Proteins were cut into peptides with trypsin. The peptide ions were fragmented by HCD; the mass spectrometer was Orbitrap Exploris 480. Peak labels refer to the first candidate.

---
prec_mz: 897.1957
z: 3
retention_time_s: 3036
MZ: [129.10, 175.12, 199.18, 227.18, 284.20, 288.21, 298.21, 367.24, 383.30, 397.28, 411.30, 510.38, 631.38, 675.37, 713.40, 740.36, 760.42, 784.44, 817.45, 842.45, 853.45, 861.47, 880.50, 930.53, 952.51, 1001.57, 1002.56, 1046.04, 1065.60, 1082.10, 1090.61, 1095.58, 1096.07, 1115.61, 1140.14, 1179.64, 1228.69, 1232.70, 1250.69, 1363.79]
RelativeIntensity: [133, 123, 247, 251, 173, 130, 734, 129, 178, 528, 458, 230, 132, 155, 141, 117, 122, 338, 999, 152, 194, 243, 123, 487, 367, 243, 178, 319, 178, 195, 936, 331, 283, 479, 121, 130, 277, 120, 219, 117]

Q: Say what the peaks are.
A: {"y1": 175.12, "a2": 199.18, "b2": 227.18, "internal ALV": 284.20, "y2": 288.21, "b3": 298.21, "internal LVPG": 367.24, "a4": 383.30, "internal IALV": 397.28, "b4": 411.30, "y5": 631.38, "y6": 760.42, "y7": 817.45, "y8": 930.53, "y9": 1001.57, "y20-NH3++": 1082.10, "y20++": 1090.61, "y10": 1115.61, "y21++": 1140.14, "y11": 1228.69, "b12-NH3": 1232.70}

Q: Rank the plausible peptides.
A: IIALVPGINKDDIVINAIGETLELR (confidence 0.99)

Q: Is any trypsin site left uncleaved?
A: Yes: after K10 (1 in all).

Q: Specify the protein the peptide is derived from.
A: Heat shock protein Hsp20 (hsp20, Q6LZE5, Methanococcus maripaludis), residues 63 to 87.

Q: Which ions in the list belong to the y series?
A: y1, y2, y5, y6, y7, y8, y9, y10, y11, y20 and y21.